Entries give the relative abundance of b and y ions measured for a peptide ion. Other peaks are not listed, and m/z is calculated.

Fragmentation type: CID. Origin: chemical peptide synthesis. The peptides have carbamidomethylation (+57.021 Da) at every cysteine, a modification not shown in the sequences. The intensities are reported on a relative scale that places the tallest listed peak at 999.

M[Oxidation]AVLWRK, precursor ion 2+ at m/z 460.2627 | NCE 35
<pre>
mz: 147.113, int: 30 y1
mz: 219.080, int: 327 b2
mz: 301.692, int: 8 y4 2+
mz: 303.214, int: 118 y2
mz: 318.148, int: 588 b3
mz: 351.227, int: 125 y5 2+
mz: 386.745, int: 25 y6 2+
mz: 387.210, int: 75 b6 2+
mz: 431.232, int: 93 b4
mz: 489.293, int: 426 y3
mz: 602.377, int: 999 y4
mz: 617.312, int: 35 b5
mz: 701.446, int: 490 y5
mz: 772.483, int: 78 y6
mz: 773.413, int: 120 b6
</pre>

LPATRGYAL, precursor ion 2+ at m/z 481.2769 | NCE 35
<pre>
mz: 203.139, int: 38 y2
mz: 211.144, int: 40 b2
mz: 270.169, int: 3 b5 2+
mz: 282.181, int: 12 b3
mz: 290.166, int: 1 y5 2+
mz: 298.679, int: 1 b6 2+
mz: 366.202, int: 24 y3
mz: 376.208, int: 18 y7 2+
mz: 380.211, int: 31 b7 2+
mz: 383.229, int: 4 b4
mz: 415.730, int: 232 b8 2+
mz: 423.224, int: 5 y4
mz: 424.735, int: 999 y8 2+
mz: 539.330, int: 19 b5
mz: 579.325, int: 12 y5
mz: 596.352, int: 6 b6
mz: 680.373, int: 42 y6
mz: 751.410, int: 195 y7
mz: 759.415, int: 75 b7
mz: 830.452, int: 73 b8
mz: 848.462, int: 91 y8
</pre>

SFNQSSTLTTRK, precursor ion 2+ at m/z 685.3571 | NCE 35
<pre>
mz: 235.108, int: 83 b2
mz: 303.214, int: 64 y2
mz: 349.151, int: 55 b3
mz: 360.224, int: 5 y6 2+
mz: 404.262, int: 159 y3
mz: 447.256, int: 26 y8 2+
mz: 477.209, int: 115 b4
mz: 505.309, int: 505 y4
mz: 511.285, int: 109 y9 2+
mz: 564.241, int: 167 b5
mz: 568.307, int: 981 y10 2+
mz: 612.304, int: 248 b11 2+
mz: 618.393, int: 243 y5
mz: 641.841, int: 149 y11 2+
mz: 651.273, int: 27 b6
mz: 719.441, int: 301 y6
mz: 752.321, int: 36 b7
mz: 806.473, int: 591 y7
mz: 865.405, int: 22 b8
mz: 893.505, int: 999 y8
mz: 966.453, int: 22 b9
mz: 1021.564, int: 263 y9
mz: 1067.500, int: 8 b10
mz: 1135.607, int: 187 y10
mz: 1223.601, int: 94 b11
</pre>

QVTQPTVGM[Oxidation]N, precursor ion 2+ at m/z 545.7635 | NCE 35
<pre>
mz: 228.134, int: 32 b2
mz: 280.096, int: 19 y2
mz: 329.182, int: 40 b3
mz: 337.118, int: 634 y3
mz: 436.186, int: 138 y4
mz: 457.241, int: 625 b4
mz: 537.234, int: 151 y5
mz: 554.293, int: 14 b5
mz: 634.286, int: 999 y6
mz: 655.341, int: 135 b6
mz: 754.409, int: 932 b7
mz: 762.345, int: 62 y7
mz: 811.431, int: 32 b8
mz: 863.393, int: 9 y8
mz: 958.466, int: 130 b9
mz: 962.461, int: 2 y9
</pre>

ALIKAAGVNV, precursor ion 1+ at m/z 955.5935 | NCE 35
<pre>
mz: 298.213, int: 24 b3
mz: 331.198, int: 2 y3
mz: 388.219, int: 2 y4
mz: 426.307, int: 66 b4
mz: 459.256, int: 5 y5
mz: 497.345, int: 226 b5
mz: 530.293, int: 43 y6
mz: 568.382, int: 272 b6
mz: 625.403, int: 125 b7
mz: 658.388, int: 204 y7
mz: 724.472, int: 999 b8
mz: 771.472, int: 90 y8
mz: 838.515, int: 288 b9
mz: 884.556, int: 6 y9
</pre>

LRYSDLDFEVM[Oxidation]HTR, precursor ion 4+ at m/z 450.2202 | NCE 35
<pre>
mz: 138.413, int: 1 y3 3+
mz: 175.119, int: 7 y1
mz: 187.425, int: 3 y4 3+
mz: 207.116, int: 2 y3 2+
mz: 217.132, int: 2 b3 2+
mz: 220.448, int: 1 y5 3+
mz: 260.648, int: 8 b4 2+
mz: 263.462, int: 13 y6 3+
mz: 270.192, int: 31 b2
mz: 276.167, int: 6 y2
mz: 280.634, int: 6 y4 2+
mz: 312.485, int: 86 y7 3+
mz: 318.161, int: 84 b5 2+
mz: 330.168, int: 62 y5 2+
mz: 350.827, int: 79 y8 3+
mz: 374.703, int: 298 b6 2+
mz: 388.522, int: 138 y9 3+
mz: 394.690, int: 152 y6 2+
mz: 413.226, int: 22 y3
mz: 426.864, int: 17 y10 3+
mz: 432.217, int: 357 b7 2+
mz: 433.256, int: 48 b3
mz: 455.875, int: 1 y11 3+
mz: 468.224, int: 651 y7 2+
mz: 505.751, int: 34 b8 2+
mz: 508.238, int: 4 b12 3+
mz: 520.288, int: 20 b4
mz: 525.737, int: 999 y8 2+
mz: 560.261, int: 16 y4
mz: 562.263, int: 18 y13 3+
mz: 570.272, int: 10 b9 2+
mz: 582.279, int: 99 y9 2+
mz: 635.315, int: 194 b5
mz: 639.793, int: 31 y10 2+
mz: 659.329, int: 9 y5
mz: 683.309, int: 1 y11 2+
mz: 693.324, int: 1 b11 2+
mz: 748.399, int: 48 b6
mz: 764.840, int: 3 y12 2+
mz: 863.426, int: 21 b7
</pre>

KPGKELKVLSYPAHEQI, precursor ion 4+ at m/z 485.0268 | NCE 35
<pre>
mz: 142.092, int: 1 b3 2+
mz: 180.776, int: 2 b5 3+
mz: 206.139, int: 1 b4 2+
mz: 218.471, int: 5 b6 3+
mz: 226.155, int: 19 b2
mz: 260.160, int: 6 y2
mz: 261.169, int: 2 b7 3+
mz: 283.176, int: 14 b3
mz: 294.192, int: 1 b8 3+
mz: 299.153, int: 2 y5 2+
mz: 327.203, int: 11 b6 2+
mz: 347.680, int: 592 y6 2+
mz: 360.897, int: 13 b10 3+
mz: 389.203, int: 17 y3
mz: 391.250, int: 16 b7 2+
mz: 411.271, int: 30 b4
mz: 415.252, int: 7 b11 3+
mz: 429.211, int: 78 y7 2+
mz: 447.603, int: 124 b12 3+
mz: 466.598, int: 51 y12 3+
mz: 471.282, int: 36 b13 3+
mz: 472.727, int: 31 y8 2+
mz: 497.326, int: 45 b9 2+
mz: 509.612, int: 10 y13 3+
mz: 516.968, int: 32 b14 3+
mz: 526.262, int: 12 y4
mz: 529.269, int: 5 y9 2+
mz: 540.314, int: 8 b5
mz: 552.310, int: 23 y14 3+
mz: 559.982, int: 83 b15 3+
mz: 571.317, int: 267 y15 3+
mz: 578.803, int: 32 y10 2+
mz: 597.299, int: 292 y5
mz: 622.374, int: 999 b11 2+
mz: 642.851, int: 26 y11 2+
mz: 653.398, int: 23 b6
mz: 670.900, int: 39 b12 2+
mz: 694.352, int: 272 y6
mz: 699.393, int: 15 y12 2+
mz: 706.419, int: 6 b13 2+
mz: 774.948, int: 6 b14 2+
mz: 781.493, int: 6 b7
mz: 827.962, int: 1 y14 2+
mz: 839.470, int: 23 b15 2+
mz: 856.473, int: 4 y15 2+
mz: 857.415, int: 6 y7
mz: 880.561, int: 1 b8
mz: 904.999, int: 1 y16 2+
mz: 944.447, int: 1 y8
mz: 993.646, int: 1 b9
mz: 1057.531, int: 1 y9
mz: 1284.695, int: 1 y11
</pre>

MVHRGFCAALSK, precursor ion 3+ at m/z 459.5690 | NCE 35
<pre>
mz: 147.113, int: 19 y1
mz: 174.118, int: 1 y3 2+
mz: 231.116, int: 56 b2
mz: 234.145, int: 15 y2
mz: 245.155, int: 5 y5 2+
mz: 291.152, int: 7 b5 2+
mz: 325.171, int: 5 y6 2+
mz: 347.229, int: 15 y3
mz: 364.687, int: 18 b6 2+
mz: 368.175, int: 49 b3
mz: 398.705, int: 12 y7 2+
mz: 418.266, int: 82 y4
mz: 444.702, int: 55 b7 2+
mz: 480.221, int: 28 b8 2+
mz: 489.303, int: 44 y5
mz: 505.266, int: 83 y9 2+
mz: 515.739, int: 45 b9 2+
mz: 524.276, int: 16 b4
mz: 572.281, int: 39 b10 2+
mz: 573.795, int: 999 y10 2+
mz: 581.298, int: 11 b5
mz: 615.797, int: 91 b11 2+
mz: 623.330, int: 288 y11 2+
mz: 649.334, int: 26 y6
mz: 728.366, int: 7 b6
mz: 796.402, int: 4 y7
mz: 853.424, int: 7 y8
mz: 888.397, int: 1 b7
mz: 959.434, int: 1 b8
mz: 1030.471, int: 3 b9
</pre>

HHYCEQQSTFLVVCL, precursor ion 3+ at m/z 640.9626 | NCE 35
<pre>
mz: 275.125, int: 23 b2
mz: 292.133, int: 223 y2
mz: 364.134, int: 8 b5 2+
mz: 391.201, int: 140 y3
mz: 428.164, int: 20 b6 2+
mz: 438.188, int: 24 b3
mz: 490.269, int: 32 y4
mz: 492.193, int: 49 b7 2+
mz: 535.709, int: 31 b8 2+
mz: 586.233, int: 33 b9 2+
mz: 603.353, int: 45 y5
mz: 659.767, int: 31 b10 2+
mz: 716.309, int: 138 b11 2+
mz: 727.262, int: 14 b5
mz: 750.422, int: 21 y6
mz: 765.843, int: 801 b12 2+
mz: 815.378, int: 999 b13 2+
mz: 851.470, int: 15 y7
mz: 855.320, int: 7 b6
mz: 892.411, int: 3 y14 2+
mz: 895.393, int: 804 b14 2+
mz: 938.502, int: 16 y8
mz: 983.379, int: 2 b7
mz: 1066.560, int: 7 y9
mz: 1070.411, int: 3 b8
mz: 1171.458, int: 1 b9
mz: 1194.619, int: 1 y10
mz: 1318.527, int: 1 b10
mz: 1431.611, int: 1 b11
</pre>